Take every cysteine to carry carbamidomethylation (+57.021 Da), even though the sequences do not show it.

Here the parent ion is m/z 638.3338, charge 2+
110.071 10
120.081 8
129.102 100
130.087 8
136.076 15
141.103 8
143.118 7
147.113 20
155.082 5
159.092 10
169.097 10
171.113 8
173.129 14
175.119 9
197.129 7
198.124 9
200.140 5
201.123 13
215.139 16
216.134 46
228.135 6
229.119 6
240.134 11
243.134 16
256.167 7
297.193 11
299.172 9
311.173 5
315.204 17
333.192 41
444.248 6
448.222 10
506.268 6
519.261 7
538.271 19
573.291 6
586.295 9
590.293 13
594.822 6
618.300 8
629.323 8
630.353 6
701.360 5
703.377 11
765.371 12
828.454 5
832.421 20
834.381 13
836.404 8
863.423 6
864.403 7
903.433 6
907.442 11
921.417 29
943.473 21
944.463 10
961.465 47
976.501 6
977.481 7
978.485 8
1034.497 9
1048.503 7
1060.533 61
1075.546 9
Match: SKVEELAADWK
Chance of being right: 0.99
Alternative assignments: nothing close
Molecular formula: C57H90N14O19
Calculated monoisotopic mass: 1274.6507 Da
Cleavages seen: 10 of 10
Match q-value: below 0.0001
Observed mass: 1274.653 Da
Residues whose order the peaks leave open: none
Matched peaks:
147.113 y1 +K
333.192 y2 +W
448.222 y3 +D
519.261 y4 +A
590.293 y5 +A
703.377 y6 +L
832.421 y7 +E
961.465 y8 +E
1060.533 y9 +V
594.822 y10++ +K
216.134 b2 +SK
315.204 b3 +V
444.248 b4 +E
573.291 b5 +E
828.454 b8 +LAA
943.473 b9 +D
129.102 y1-H2O
130.087 y1-NH3
198.124 b2-H2O
297.193 b3-H2O
629.323 p-H2O++
201.123 VE-CO internal
215.139 EL-CO internal
229.119 VE internal
243.134 EL internal
256.167 LAA internal
159.092 immonium W

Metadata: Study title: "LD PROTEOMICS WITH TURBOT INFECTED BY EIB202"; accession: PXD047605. The sample was taken from Scophthalmus maximus. The sample: material: liver lipid droplets; time: 48 hours post-injection; treatment: PBS injection (control). Enzyme: trypsin. Recorded with HCD fragmentation (instrument: Q Exactive HF).